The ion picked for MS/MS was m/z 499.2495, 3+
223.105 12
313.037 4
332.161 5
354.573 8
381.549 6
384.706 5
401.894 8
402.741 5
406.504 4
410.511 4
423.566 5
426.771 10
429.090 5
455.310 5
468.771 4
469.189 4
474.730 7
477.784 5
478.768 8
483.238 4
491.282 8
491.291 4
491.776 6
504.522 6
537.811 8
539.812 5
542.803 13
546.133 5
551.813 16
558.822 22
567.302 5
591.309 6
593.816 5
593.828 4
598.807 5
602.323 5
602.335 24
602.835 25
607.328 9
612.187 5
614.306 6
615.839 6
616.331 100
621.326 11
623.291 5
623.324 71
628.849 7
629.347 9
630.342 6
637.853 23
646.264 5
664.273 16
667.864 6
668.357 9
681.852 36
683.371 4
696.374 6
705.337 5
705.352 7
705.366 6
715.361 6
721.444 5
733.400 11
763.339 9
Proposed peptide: SYVRNLVRNEMD - confident
Modified residues: none; Chemical formula: C62H102N20O21S; Calculated monoisotopic mass: 1494.7249 Da; Mass error: +1.2 ppm; Explained intensity: 45%; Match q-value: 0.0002; Protein match: BH3-interacting domain death agonist (Bid, P70444); Protein positions: 184-195; Order taken from the database: S1-Y2, V3-L6, R8-N9
Identified fragments: 223.11 -> a_2+ | 332.16 -> b_3-H2O+ | 542.80 -> b_9-H2O++ | 551.81 -> b_9++ | 607.33 -> b_10-H2O++ | 616.33 -> b_10++ | 623.32 -> y_10++ | 646.26 -> y_5-H2O+ | 664.27 -> y_5+ | 681.85 -> b_11++ | 733.40 -> b_6+ | 763.34 -> y_6+

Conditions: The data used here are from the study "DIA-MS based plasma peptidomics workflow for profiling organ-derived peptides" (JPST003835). Sample from Mus musculus. Recorded for this sample: material: kidney; extract: endogenous peptide extract. No digest: the peptides were measured without adding a protease. Data were collected on timsTOF HT.